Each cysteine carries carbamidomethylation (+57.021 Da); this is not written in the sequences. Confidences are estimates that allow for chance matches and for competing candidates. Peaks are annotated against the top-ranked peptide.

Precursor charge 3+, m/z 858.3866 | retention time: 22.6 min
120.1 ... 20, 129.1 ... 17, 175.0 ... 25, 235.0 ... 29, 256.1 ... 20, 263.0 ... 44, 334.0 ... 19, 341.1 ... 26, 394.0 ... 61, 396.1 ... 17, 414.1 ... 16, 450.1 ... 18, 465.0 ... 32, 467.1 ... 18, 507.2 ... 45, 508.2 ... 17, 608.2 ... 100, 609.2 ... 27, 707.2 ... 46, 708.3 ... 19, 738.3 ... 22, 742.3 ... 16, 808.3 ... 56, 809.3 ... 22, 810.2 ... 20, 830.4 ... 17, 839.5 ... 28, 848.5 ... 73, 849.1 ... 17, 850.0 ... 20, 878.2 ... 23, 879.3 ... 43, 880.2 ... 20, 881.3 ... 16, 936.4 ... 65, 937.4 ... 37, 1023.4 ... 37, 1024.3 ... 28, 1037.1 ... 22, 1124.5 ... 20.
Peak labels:
- 120.1: Imm-F
- 175.0: y1
- 235.0: a2
- 263.0: b2
- 394.0: b3
- 450.1: y3
- 465.0: b4
- 507.2: y4
- 508.2: y4 13C
- 608.2: y5
- 609.2: y5 13C
- 707.2: y6
- 708.3: y6 13C
- 808.3: y7
- 809.3: y7 13C
- 848.5: y18 2+
- 878.2: b9
- 879.3: y8
- 880.2: y8 13C
- 936.4: y9
- 937.4: y9 13C
- 1023.4: y10
- 1024.3: y10 13C
- 1124.5: y11
ID: MMMAPASSAPGADGSSTSGATVTGFQR, probability 0.99
PTMs: none
Molecular formula: C104H169N31O39S3
Calculated mass: 2572.1356 Da
Bonds covered: 14 of 26
Measured neutral mass: 2572.138 Da
Order not shown by the fragments: P5-A9, P10-S16, F25-Q26

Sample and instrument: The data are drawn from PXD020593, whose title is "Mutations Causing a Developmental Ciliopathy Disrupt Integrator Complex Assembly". Species listed for the study: Drosophila melanogaster and Homo sapiens. Experimental condition: strain: S2. Cleaved with trypsin. The measurements were made on Orbitrap Fusion. Fragments were measured at unit resolution, so match them within 0.5 m/z.